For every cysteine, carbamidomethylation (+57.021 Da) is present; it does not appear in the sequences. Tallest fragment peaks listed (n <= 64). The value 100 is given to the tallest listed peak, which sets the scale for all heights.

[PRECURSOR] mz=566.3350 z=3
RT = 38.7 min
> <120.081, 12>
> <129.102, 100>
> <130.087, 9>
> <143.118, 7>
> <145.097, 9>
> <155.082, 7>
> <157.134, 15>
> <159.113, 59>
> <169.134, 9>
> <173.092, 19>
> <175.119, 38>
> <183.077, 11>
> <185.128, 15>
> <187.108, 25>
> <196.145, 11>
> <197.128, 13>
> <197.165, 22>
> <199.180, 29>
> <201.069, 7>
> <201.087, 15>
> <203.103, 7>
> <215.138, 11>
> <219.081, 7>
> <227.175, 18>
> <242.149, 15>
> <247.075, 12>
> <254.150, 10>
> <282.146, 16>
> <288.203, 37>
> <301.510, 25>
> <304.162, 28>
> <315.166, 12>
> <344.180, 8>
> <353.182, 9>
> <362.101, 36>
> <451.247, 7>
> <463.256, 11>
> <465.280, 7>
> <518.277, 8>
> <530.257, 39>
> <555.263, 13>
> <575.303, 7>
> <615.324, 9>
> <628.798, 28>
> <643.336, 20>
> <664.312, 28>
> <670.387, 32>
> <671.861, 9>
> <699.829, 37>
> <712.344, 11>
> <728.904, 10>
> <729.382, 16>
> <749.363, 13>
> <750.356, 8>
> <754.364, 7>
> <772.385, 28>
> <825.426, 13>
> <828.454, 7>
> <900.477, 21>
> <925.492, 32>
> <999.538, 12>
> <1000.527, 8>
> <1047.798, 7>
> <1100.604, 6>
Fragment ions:
y1 +R	175.12
y2 +E	304.16
y4 +PE	530.26
y5 +L	643.34
y6 +E	772.39
y7 +K	900.48
y8 +V	999.54
y9 +T	1100.60
y10++ +E	615.32
y11++ +L	671.86
y6-H2O	754.36
b3-H2O++	169.13
Best match: KIILETVKELPEER
Match confidence: very strong
Calculated mass: 1695.9771 Da; Precursor mass error: +3.6 ppm; Matched intensity: 20%; Bond coverage: 10 of 13; Observed mass: 1695.983 Da

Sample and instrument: The sample material stems from Streptomyces peucetius subsp. caesius. Proteins were proteolysed with trypsin. Measured on Q Exactive HF (HCD).